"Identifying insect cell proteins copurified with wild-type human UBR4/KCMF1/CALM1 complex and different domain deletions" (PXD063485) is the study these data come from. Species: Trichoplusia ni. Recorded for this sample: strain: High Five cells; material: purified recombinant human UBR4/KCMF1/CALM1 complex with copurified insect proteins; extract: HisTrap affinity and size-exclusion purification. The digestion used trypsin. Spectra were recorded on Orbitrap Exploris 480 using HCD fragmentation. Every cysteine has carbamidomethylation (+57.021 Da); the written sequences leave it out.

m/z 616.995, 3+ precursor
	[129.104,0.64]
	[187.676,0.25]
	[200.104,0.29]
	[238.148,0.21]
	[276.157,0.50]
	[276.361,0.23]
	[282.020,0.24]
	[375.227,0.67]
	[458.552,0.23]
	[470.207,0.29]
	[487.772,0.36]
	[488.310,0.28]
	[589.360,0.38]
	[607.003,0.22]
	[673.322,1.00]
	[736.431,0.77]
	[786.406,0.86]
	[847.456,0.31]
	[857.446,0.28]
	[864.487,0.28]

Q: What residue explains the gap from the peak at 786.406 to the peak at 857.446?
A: It works out to 71.040, which fits alanine (A) (residue mass 71.037).

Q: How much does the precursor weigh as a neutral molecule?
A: The expression (m/z − 1.00728) × 3 evaluates to 1847.963 Da.

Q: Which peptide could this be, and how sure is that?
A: TGKPDSSLAQQFTIVEK
Est. probability: 0.99

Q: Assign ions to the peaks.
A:
673.322 b7+
786.406 b8+
736.431 y6+
375.227 y3+
129.104 y1-H2O+
276.157 y2+
589.360 y5+
487.772 y8-H2O++
847.456 y7-NH3+
200.104 int(AQ)
857.446 b9+
488.310 y4+
864.487 y7+

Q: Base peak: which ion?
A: You are looking at b7+ at m/z 673.322, which corresponds to the first 7 residues (TGKPDSS), charge 1+.